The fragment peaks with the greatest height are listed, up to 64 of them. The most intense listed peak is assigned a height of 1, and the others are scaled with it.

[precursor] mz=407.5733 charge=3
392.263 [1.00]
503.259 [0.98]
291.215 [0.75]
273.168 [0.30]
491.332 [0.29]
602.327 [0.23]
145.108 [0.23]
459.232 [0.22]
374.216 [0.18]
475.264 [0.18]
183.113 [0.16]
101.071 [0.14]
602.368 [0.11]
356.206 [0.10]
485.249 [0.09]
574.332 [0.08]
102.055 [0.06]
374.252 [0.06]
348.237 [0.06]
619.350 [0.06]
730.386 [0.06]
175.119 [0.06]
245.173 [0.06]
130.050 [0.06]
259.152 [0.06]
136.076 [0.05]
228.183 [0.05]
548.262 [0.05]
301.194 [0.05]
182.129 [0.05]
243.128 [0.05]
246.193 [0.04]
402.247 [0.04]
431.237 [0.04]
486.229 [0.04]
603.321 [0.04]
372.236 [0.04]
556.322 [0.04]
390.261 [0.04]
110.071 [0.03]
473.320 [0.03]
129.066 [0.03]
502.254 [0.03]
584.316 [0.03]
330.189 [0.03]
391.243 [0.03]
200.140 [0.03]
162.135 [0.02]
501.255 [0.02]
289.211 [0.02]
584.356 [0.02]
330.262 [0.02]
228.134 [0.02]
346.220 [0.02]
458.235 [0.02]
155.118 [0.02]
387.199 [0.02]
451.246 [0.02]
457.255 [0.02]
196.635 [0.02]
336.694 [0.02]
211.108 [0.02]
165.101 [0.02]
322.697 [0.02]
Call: (itraq4)-QTEVQVTK(itraq4) 99%
Calculated mass: 1219.7016 Da
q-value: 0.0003
Source protein: Ciliary microtubule associated protein 1A (Cimap1a, Q920N1)
Protein positions: 187-194
Organism: Mus musculus
Neutral mass: 1219.698 Da
Explained peaks: 101.071 (imm Q), 102.055 (imm E), 145.108 (whole tag), 196.635 (y2(2+)), 200.140 (VQ-CO internal), 228.134 (VQ internal), 245.173 (a1), 273.168 (b1), 291.215 (y1), 301.194 (y4-H2O(2+)), 346.220 (a2), 356.206 (b2-H2O), 374.216 (b2), 374.252 (y2-H2O), 392.263 (y2), 473.320 (y3-H2O), 475.264 (a3), 485.249 (b3-H2O), 486.229 (b3-NH3), 491.332 (y3), 503.259 (b3), 574.332 (a4), 584.316 (b4-H2O), 602.327 (b4), 602.368 (y4-NH3), 730.386 (b5)

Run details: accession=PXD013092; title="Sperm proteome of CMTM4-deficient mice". The specimen is from Mus musculus. Conditions of this sample: material: sperm; itraq mix: Cmtm4 knockout and wild type. enzyme=trypsin. Tandem mass spectra were obtained on Q Exactive.